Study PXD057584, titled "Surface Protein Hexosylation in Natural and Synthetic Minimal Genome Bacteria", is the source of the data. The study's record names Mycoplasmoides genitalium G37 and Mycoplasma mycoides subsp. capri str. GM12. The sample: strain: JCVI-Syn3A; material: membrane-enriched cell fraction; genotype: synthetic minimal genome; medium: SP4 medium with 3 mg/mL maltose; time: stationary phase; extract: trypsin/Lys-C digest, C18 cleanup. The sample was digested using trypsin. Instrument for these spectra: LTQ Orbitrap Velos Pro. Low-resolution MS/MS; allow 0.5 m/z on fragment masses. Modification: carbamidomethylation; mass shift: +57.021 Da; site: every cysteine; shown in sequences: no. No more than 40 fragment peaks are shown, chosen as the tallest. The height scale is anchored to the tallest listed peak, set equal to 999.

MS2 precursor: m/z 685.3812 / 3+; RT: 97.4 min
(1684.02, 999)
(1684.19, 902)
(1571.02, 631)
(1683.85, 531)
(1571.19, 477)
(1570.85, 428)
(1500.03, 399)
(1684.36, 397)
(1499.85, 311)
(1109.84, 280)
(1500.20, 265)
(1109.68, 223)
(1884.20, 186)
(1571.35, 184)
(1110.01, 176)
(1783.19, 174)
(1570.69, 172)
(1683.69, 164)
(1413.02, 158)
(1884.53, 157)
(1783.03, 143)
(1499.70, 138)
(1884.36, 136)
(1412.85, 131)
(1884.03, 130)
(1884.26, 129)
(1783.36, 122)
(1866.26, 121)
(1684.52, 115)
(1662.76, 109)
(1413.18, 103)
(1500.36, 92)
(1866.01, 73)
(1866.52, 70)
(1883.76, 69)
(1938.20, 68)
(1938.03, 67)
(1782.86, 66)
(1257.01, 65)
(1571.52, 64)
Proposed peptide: GITVIASNPVDVITHVYQK (outside chance)
Neutral mass: 2053.122 Da
Ions assigned: 1413.02 -> y12, 1500.03 -> y13, 1571.02 -> y14, 1684.02 -> y15, 1783.19 -> y16, 1866.01 -> y17-H2O, 1884.20 -> y17